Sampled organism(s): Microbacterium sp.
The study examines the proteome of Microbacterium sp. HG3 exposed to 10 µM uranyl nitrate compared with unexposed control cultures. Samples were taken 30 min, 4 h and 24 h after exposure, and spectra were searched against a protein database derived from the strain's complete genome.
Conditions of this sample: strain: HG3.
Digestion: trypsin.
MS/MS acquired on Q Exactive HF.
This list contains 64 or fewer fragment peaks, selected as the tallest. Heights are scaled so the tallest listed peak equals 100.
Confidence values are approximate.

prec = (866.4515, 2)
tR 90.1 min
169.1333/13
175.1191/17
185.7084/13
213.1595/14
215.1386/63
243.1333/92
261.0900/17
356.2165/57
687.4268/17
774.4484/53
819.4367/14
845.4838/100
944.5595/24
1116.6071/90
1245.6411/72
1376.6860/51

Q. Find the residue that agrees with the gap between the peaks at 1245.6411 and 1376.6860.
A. Between the peaks lies a gap of 131.0449, matching methionine (M), for which the residue mass is 131.0405.

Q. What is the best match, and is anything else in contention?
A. ELLMEGDVASAATVLGR - 99%

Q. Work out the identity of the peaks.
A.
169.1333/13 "n/a"
175.1191/17 "y1"
185.7084/13 "n/a"
213.1595/14 "VL internal"
215.1386/63 "a2"
243.1333/92 "b2"
261.0900/17 "ME internal"
356.2165/57 "b3"
687.4268/17 "y7"
774.4484/53 "y8"
819.4367/14 "n/a"
845.4838/100 "y9"
944.5595/24 "y10"
1116.6071/90 "y12"
1245.6411/72 "y13"
1376.6860/51 "y14"

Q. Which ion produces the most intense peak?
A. You are looking at y9 at m/z 845.4838, which corresponds to the last 9 residues (ASAATVLGR), charge 1+.